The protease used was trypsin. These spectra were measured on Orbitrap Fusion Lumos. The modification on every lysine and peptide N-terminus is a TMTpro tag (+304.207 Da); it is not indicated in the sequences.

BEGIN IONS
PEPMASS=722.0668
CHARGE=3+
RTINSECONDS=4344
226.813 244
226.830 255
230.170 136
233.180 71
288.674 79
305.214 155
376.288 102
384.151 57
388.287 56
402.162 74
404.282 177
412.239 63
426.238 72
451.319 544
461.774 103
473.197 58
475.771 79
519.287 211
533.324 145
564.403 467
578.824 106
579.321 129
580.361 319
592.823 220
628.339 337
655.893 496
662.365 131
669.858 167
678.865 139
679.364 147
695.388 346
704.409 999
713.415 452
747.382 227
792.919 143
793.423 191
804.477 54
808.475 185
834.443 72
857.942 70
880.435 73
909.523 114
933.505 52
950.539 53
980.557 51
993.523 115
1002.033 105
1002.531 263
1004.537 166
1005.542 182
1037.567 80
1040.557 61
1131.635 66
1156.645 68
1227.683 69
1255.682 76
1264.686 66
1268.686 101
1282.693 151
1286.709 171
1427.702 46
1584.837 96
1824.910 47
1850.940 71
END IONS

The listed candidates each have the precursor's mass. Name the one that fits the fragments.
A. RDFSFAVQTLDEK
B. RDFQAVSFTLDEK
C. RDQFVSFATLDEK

C fits best.

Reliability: 99%
Annotation:
* 451.319 = y1
* 580.361 = y2
* 695.388 = y3
* 808.475 = y4
* 909.523 = y5
* 980.557 = y6
* 288.674 = b2^2
* 704.409 = b3
* 426.238 = b4^2
* 950.539 = b5
* 475.771 = b5^2
* 1037.567 = b6
* 519.287 = b6^2
* 592.823 = b7^2
* 1255.682 = b8
* 628.339 = b8^2
* 678.865 = b9^2
* 1584.837 = b11
* 792.919 = b11^2
* 834.443 = b4-NH3
* 933.505 = b5-NH3
* 669.858 = b9-H2O^2
* 1227.683 = a8
* 305.214 = tag ion
* 679.364 = b9^2+i
* 793.423 = b11^2+i